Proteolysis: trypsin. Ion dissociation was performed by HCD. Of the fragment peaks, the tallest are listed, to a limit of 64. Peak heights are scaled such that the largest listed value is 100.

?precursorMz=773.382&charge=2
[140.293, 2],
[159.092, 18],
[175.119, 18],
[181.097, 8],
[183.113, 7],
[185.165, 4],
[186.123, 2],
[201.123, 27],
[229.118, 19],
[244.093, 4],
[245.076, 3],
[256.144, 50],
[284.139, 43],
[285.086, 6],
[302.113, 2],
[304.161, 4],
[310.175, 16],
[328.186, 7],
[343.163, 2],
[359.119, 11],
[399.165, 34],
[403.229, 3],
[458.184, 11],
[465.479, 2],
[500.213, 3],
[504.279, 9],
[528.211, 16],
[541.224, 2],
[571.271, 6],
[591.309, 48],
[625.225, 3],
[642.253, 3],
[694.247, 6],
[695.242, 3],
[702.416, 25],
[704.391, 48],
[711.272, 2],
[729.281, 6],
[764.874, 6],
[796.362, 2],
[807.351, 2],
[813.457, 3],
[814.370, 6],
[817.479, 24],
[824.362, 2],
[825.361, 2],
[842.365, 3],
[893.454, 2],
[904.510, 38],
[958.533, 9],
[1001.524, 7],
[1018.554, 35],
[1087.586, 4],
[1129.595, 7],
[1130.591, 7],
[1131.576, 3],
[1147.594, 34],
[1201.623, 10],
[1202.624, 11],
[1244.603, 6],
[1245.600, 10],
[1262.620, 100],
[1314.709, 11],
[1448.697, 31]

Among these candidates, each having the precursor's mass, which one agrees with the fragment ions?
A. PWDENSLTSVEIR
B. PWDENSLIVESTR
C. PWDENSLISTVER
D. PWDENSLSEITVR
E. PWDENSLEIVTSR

C, peptide PWDENSLISTVER. The matched b and y ions number 14 for A, 15 for B, 18 for C, 14 for D and 14 for E.

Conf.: firm, 99%
What each peak is: 159.092 [immonium W]; 175.119 [y1]; 183.113 [int(SL-H2O)]; 201.123 [int(SL)]; 229.118 [int(VE)]; 244.093 [int(EN)]; 245.076 [int(DE)]; 256.144 [a2]; 284.139 [b2]; 302.113 [int(WD)]; 304.161 [y2]; 359.119 [int(DEN)]; 399.165 [b3]; 403.229 [y3]; 500.213 [a4]; 504.279 [y4]; 528.211 [b4]; 591.309 [y5]; 625.225 [b5-NH3]; 642.253 [b5]; 704.391 [y6]; 711.272 [b6-H2O]; 729.281 [b6]; 764.874 [parent-NH3 2+]; 814.370 [a7]; 817.479 [y7]; 824.362 [b7-H2O]; 825.361 [b7-H2O M+1]; 842.365 [b7]; 904.510 [y8]; 1001.524 [y9-NH3]; 1018.554 [y9]; 1129.595 [y10-H2O]; 1130.591 [y10-H2O M+1]; 1147.594 [y10]; 1244.603 [y11-H2O]; 1245.600 [y11-NH3]; 1262.620 [y11]; 1448.697 [y12]